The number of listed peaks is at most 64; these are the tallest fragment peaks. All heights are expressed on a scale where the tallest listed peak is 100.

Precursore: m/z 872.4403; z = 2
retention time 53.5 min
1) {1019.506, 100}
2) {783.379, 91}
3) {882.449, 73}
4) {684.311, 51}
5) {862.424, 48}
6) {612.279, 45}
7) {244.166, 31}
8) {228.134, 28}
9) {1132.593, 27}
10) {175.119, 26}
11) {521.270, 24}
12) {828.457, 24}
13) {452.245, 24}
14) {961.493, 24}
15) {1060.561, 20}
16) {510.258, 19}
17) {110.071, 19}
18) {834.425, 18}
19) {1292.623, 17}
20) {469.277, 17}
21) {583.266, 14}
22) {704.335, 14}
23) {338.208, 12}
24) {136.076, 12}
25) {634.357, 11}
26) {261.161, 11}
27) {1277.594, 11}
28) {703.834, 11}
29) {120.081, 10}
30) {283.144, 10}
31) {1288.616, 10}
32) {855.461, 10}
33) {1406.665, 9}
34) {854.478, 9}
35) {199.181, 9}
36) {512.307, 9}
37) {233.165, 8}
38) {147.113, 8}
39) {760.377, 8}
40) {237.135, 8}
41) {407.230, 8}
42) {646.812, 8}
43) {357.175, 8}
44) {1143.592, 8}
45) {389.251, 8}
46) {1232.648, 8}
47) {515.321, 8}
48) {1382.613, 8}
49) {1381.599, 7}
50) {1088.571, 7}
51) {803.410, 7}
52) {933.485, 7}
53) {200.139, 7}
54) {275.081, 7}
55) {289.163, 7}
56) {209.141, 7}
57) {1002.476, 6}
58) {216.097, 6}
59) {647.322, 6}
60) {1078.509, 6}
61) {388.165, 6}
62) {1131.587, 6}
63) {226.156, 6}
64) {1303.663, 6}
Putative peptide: (-17.03)-QLLNC(+57.02)LHVVTMYNR
Confidence: high, 99%
Chemical formula: C76H122N22O21S2
Calculated monoisotopic mass: 1742.8596 Da
Cleavages seen: 11 of 13
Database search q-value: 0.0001
Observed mass: 1742.866 Da
Assignments:
m/z 110.07: imm(H)
m/z 136.08: imm(Y)
m/z 175.12: y1+
m/z 200.14: int(LN-CO)
m/z 209.14: int(HV-CO)
m/z 228.13: int(LN)
m/z 237.14: int(HV)
m/z 275.08: int(NC(+57.02))
m/z 289.16: y2+
m/z 338.21: b3+
m/z 388.17: int(LNC(+57.02))
m/z 452.25: b4+
m/z 510.26: y8++
m/z 583.27: y4+
m/z 612.28: b5+
m/z 646.81: y10++
m/z 684.31: y5+
m/z 703.83: y11++
m/z 704.34: y11++ M+1
m/z 760.38: y12++
m/z 783.38: y6+
m/z 834.43: a7+
m/z 862.42: b7+
m/z 882.45: y7+
m/z 961.49: b8+
m/z 1002.48: y8-NH3+
m/z 1019.51: y8+
m/z 1060.56: b9+
m/z 1132.59: y9+
m/z 1143.59: b10-H2O+
m/z 1406.67: y11+

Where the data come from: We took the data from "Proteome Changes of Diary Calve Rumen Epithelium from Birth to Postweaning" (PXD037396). Biological source: Bos taurus. Digestion was done with trypsin. Note that the data were acquired on Q Exactive HF with HCD fragmentation.